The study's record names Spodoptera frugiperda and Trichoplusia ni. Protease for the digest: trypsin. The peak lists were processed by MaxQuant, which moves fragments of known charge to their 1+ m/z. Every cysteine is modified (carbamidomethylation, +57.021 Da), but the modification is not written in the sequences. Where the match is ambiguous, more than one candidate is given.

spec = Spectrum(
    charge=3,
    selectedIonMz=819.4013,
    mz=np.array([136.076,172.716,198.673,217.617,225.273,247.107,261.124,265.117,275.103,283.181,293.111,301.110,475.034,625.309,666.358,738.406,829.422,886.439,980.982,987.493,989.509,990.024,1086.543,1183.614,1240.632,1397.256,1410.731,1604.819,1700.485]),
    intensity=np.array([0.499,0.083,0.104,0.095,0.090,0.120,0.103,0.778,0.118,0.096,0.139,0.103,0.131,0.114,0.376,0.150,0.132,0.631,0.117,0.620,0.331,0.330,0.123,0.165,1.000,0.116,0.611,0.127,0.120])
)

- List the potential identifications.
  EYADPYLGHGIGPVTGYGTAVYR
Confidence: 99%

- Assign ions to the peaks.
  * 1240.632 = y12+
* 265.117 = a2+
* 886.439 = y8+
* 987.493 = y9+
* 1410.731 = y14+
* 136.076 = Y immonium
* 666.358 = y6+
* 989.509 = y19++
* 1183.614 = y11+
* 293.111 = b2+
* 829.422 = y7+
* 1604.819 = y16+
* 1086.543 = y10+
* 275.103 = b2-H2O+
* 980.982 = y19-NH3++
* 625.309 = internal PYLGHG
* 261.124 = internal PY

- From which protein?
  RNA binding protein fox-1 homolog 3 (LOC113504662, A0A7E5WQ59, Trichoplusia ni), residues 445 to 467.

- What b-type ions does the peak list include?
  b2.